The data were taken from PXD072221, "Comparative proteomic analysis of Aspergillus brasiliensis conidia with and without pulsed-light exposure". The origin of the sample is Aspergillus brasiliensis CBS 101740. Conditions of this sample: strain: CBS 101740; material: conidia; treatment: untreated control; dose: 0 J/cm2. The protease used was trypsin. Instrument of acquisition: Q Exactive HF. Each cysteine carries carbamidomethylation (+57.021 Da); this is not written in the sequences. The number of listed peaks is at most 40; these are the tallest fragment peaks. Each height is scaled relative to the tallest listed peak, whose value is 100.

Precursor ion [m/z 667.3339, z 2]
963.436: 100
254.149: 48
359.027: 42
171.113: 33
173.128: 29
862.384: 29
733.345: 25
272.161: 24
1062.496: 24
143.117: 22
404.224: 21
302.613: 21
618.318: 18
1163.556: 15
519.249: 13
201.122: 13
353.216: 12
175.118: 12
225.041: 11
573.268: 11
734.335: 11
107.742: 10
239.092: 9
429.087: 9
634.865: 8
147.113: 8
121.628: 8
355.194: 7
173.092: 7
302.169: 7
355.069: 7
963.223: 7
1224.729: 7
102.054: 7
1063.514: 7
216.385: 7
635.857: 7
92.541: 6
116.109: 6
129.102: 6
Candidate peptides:
1) VATVTEDVDSAAR (prob. 0.99)
PTMs: none; Chemical formula: C54H92N16O23; Taxon: Aspergillus brasiliensis; Order not fixed by the main ion series: V1-A2, S10-A12
Marked peaks:
963.436: 100 (y9)
254.149: 48 (b3-H2O)
359.027: 42 (?)
171.113: 33 (b2)
173.128: 29 (internal-TV-CO)
862.384: 29 (y8)
733.345: 25 (y7)
272.161: 24 (b3)
1062.496: 24 (y10)
143.117: 22 (a2)
404.224: 21 (y4)
302.613: 21 (?)
618.318: 18 (y6)
1163.556: 15 (y11)
519.249: 13 (y5)
201.122: 13 (internal-TV)
353.216: 12 (b4-H2O)
175.118: 12 (y1)
225.041: 11 (?)
573.268: 11 (y11-H2O²⁺)
734.335: 11 (?)
107.742: 10 (?)
239.092: 9 (?)
429.087: 9 (?)
634.865: 8 (?)
147.113: 8 (?)
121.628: 8 (?)
355.194: 7 (?)
173.092: 7 (internal-AT)
302.169: 7 (internal-TVT)
355.069: 7 (?)
963.223: 7 (?)
1224.729: 7 (?)
102.054: 7 (imm E)
1063.514: 7 (?)
216.385: 7 (?)
635.857: 7 (?)
92.541: 6 (?)
116.109: 6 (?)
129.102: 6 (?)